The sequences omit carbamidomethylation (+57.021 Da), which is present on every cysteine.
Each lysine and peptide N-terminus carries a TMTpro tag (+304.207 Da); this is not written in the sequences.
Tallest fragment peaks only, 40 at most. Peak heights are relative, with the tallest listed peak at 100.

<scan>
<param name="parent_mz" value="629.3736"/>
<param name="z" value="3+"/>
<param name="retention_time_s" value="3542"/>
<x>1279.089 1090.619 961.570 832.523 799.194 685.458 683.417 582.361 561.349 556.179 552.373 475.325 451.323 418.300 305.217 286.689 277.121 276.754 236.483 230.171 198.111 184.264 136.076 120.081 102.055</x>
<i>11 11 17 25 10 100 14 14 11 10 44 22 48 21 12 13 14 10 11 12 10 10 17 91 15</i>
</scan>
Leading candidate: IGPLFEELMTK
Probability: 0.99
PTMs: only the fixed ones
Theoretical neutral mass: 1885.0880 Da
Explained intensity: 76%
Precursor neutral mass: 1885.099 Da
Residues whose order the peaks leave open: P3-L4
Fragment matches: y1 (451.323), y2 (552.373), y3 (683.417), b1 (418.300), b2 (475.325), b4 (685.458), b5 (832.523), b6 (961.570), b7 (1090.619), int. FE (277.121), immonium E (102.055), immonium F (120.081), cleaved tag (305.217)

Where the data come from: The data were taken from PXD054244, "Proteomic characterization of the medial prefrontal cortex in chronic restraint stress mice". This sample is of Mus musculus origin. The protease used was trypsin. Recorded on Orbitrap Fusion Lumos.